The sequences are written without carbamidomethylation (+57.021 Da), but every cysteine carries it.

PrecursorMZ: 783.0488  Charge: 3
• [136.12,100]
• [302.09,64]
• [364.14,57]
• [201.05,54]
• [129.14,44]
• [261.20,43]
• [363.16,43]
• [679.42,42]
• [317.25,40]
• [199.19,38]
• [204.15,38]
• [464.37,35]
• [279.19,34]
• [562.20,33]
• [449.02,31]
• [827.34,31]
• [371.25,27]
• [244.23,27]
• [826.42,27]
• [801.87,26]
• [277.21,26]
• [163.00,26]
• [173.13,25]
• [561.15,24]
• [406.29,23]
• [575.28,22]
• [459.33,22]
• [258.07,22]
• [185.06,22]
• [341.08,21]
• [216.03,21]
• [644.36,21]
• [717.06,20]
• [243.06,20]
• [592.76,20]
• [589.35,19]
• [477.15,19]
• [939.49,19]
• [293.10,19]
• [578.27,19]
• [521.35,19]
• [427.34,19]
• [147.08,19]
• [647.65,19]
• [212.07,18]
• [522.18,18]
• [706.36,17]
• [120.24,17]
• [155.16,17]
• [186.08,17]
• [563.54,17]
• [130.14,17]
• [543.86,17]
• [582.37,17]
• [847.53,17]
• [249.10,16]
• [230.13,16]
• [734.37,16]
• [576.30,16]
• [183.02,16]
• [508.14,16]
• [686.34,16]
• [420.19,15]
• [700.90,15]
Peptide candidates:
* AEYLEQLPGMM[Oxidation]ELFSQFLGK (confidence 55%)
* AEYLEQLPGM[Oxidation]MELFSQFLGK (confidence 45%)
The site of the modification is ambiguous.
Observed mass: 2346.125 Da
Assignments, assuming the first:
• [136.12,100] = imm. Y
• [302.09,64] = ?
• [364.14,57] = b3
• [201.05,54] = b2
• [129.14,44] = y1-H2O
• [261.20,43] = ?
• [363.16,43] = ?
• [679.42,42] = y6
• [317.25,40] = y3
• [199.19,38] = ?
• [204.15,38] = y2
• [464.37,35] = y4
• [279.19,34] = ?
• [562.20,33] = ?
• [449.02,31] = ?
• [827.34,31] = ?
• [371.25,27] = ?
• [244.23,27] = ?
• [826.42,27] = y7
• [801.87,26] = ?
• [277.21,26] = ?
• [163.00,26] = ?
• [173.13,25] = a2
• [561.15,24] = ?
• [406.29,23] = ?
• [575.28,22] = ?
• [459.33,22] = ?
• [258.07,22] = ?
• [185.06,22] = ?
• [341.08,21] = ?
• [216.03,21] = ?
• [644.36,21] = ?
• [717.06,20] = ?
• [243.06,20] = ?
• [592.76,20] = ?
• [589.35,19] = ?
• [477.15,19] = b4
• [939.49,19] = y8
• [293.10,19] = ?
• [578.27,19] = a5
• [521.35,19] = ?
• [427.34,19] = ?
• [147.08,19] = y1
• [647.65,19] = ?
• [212.07,18] = ?
• [522.18,18] = ?
• [706.36,17] = a6
• [120.24,17] = imm. F
• [155.16,17] = ?
• [186.08,17] = ?
• [563.54,17] = ?
• [130.14,17] = ?
• [543.86,17] = ?
• [582.37,17] = ?
• [847.53,17] = b7
• [249.10,16] = ?
• [230.13,16] = ?
• [734.37,16] = b6
• [576.30,16] = ?
• [183.02,16] = ?
• [508.14,16] = ?
• [686.34,16] = ?
• [420.19,15] = ?
• [700.90,15] = ?

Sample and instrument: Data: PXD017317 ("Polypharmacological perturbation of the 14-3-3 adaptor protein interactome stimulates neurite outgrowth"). The sample is from Rattus norvegicus. The study asks how semisynthetic fusicoccin-A derivatives, which promote neurite outgrowth, change the 14-3-3 protein interactome in neurons. Lysates of cultured rat cortical neurons were pulled down with GST-14-3-3 epsilon (wild type or the K49E binding mutant) in the presence of fusicoccin-A, FC-NCPC or ethanol vehicle, and the bound proteins were identified by LC-MS/MS. Recorded for this sample: material: cortical neuron lysate; time: 7 days in vitro; extract: GST-14-3-3 epsilon pull-down. The digest was prepared with trypsin. Data acquired on Orbitrap Fusion. MS2 resolution: low (0.5 m/z tolerance).